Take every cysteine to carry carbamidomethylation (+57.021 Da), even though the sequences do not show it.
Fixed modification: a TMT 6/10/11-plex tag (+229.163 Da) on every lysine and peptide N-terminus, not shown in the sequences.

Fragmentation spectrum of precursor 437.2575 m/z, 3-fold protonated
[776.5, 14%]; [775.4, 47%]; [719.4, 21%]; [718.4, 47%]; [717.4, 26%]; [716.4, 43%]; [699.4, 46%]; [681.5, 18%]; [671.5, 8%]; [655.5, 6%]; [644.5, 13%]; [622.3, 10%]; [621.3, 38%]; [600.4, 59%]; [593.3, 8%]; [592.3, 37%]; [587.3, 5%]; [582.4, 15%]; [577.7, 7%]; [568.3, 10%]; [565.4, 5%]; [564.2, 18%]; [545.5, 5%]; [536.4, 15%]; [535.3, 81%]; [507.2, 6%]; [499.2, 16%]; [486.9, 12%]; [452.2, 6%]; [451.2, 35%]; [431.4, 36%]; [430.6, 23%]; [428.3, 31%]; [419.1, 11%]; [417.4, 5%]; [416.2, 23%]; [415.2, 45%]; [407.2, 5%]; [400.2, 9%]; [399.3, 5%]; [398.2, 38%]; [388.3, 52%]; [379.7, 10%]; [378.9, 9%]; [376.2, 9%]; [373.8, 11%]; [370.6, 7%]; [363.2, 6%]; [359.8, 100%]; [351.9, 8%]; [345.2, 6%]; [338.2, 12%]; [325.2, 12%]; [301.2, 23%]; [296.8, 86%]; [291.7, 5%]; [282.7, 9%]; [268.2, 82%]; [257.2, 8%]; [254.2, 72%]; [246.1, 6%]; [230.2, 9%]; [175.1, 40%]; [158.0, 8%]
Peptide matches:
- APHGPGLIYR [confident, 99%]
Modifications: only the fixed ones | Molecular formula: C58[13C]4H97N16[15N]O14 | Backbone bonds with an ion: 9 of 9 | Source protein: Alpha-2-HS-glycoprotein (AHSG, P02765) | Protein positions: 19-28 | Organism: Homo sapiens | Observed mass: 1308.751 Da | Cleavage: one end was not made by the enzyme
Annotation: [(175.1, "y1"), (338.2, "y2"), (451.2, "y3"), (564.2, "y4"), (282.7, "y4^2"), (621.3, "y5"), (718.4, "y6"), (359.8, "y6^2"), (775.4, "y7"), (388.3, "y7^2"), (301.2, "b1"), (398.2, "b2"), (535.3, "b3"), (268.2, "b3^2"), (592.3, "b4"), (296.8, "b4^2"), (345.2, "b5^2"), (373.8, "b6^2"), (486.9, "b8^2"), (568.3, "b9^2"), (158.0, "y1-17"), (507.2, "a3"), (431.4, "precursor-18^3"), (399.3, "b2 M+1"), (452.2, "y3 M+1"), (536.4, "b3 M+1"), (565.4, "y4 M+1"), (593.3, "b4 M+1"), (622.3, "y5 M+1"), (719.4, "y6 M+1"), (776.5, "y7 M+1")]

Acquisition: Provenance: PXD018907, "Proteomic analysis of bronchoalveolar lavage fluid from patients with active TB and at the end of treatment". Organism: Homo sapiens. Conditions of this sample: material: bronchoalveolar lavage fluid supernatant; mixed groups: active TB pretreatment and end of treatment in one TMT set; extract: albumin and IgG depleted, C18 StageTip fractionated peptides; fraction: fraction 5. Proteolytic enzyme: trypsin. Mass spectrometer Orbitrap Fusion Lumos, fragmentation CID. Fragments were measured at unit resolution, so match them within 0.5 m/z.